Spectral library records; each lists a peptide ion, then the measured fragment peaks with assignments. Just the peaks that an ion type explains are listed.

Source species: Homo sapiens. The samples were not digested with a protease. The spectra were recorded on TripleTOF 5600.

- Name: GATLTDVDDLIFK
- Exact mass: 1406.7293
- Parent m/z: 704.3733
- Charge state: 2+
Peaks
212.10 ... 28 <b3-18>
230.11 ... 44 <b3>
294.18 ... 26 <y2>
316.15 ... 11 <internal-TDV>
325.19 ... 10 <b4-18>
457.23 ... 17 <internal-DDLI>
695.37 ... 22 <precursor-18^2+>
849.48 ... 11 <y7>
964.50 ... 23 <y8>
1065.55 ... 100 <y9>
1178.64 ... 17 <y10>
1261.62 ... 15 <b12>
Assignment confidence: 0.99

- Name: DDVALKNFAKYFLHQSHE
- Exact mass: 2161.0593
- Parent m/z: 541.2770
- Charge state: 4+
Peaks
110.07 ... 68 <imm. H>
203.07 ... 70 <a2>
231.06 ... 100 <b2>
285.12 ... 36 <y2>
330.13 ... 48 <b3>
333.15 ... 22 <internal-NFA>
353.16 ... 21 <internal-HQS>
372.16 ... 46 <y3>
398.22 ... 23 <internal-FLH>
401.17 ... 33 <b4>
482.21 ... 31 <y4-18>
483.18 ... 20 <y4-17>
500.21 ... 23 <y4>
537.02 ... 21 <precursor-17^4+>
550.28 ... 28 <y13^3+>
587.97 ... 33 <y14^3+>
611.67 ... 21 <y15^3+>
624.30 ... 19 <b11-18^2+>
637.27 ... 24 <y5>
750.36 ... 18 <y6>
756.38 ... 19 <b7>
824.92 ... 34 <y13^2+>
897.43 ... 22 <y7>
903.46 ... 20 <b8>
1060.49 ... 42 <y8>
1188.62 ... 26 <y9>
1520.74 ... 77 <y12>
1648.87 ... 17 <y13>
1761.97 ... 25 <y14>
Assignment confidence: 0.99

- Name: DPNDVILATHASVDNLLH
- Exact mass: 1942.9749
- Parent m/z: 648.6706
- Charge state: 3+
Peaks
110.07 ... 40 <imm. H>
156.08 ... 87 <y1>
185.09 ... 40 <a2>
269.17 ... 21 <y2>
310.10 ... 32 <b3-17>
327.13 ... 55 <b3>
496.27 ... 29 <y4>
524.21 ... 24 <b5-17>
589.30 ... 25 <y11^2+>
642.98 ... 19 <precursor-17^3+>
654.33 ... 19 <b6>
797.41 ... 59 <y7>
809.44 ... 33 <y15^2+>
868.45 ... 20 <y8>
921.49 ... 21 <b9-18>
1005.52 ... 21 <y9>
1059.52 ... 21 <b10-17>
1106.56 ... 36 <y10>
1290.70 ... 100 <y12>
1403.78 ... 42 <y13>
1502.85 ... 41 <y14>
Assignment confidence: 0.99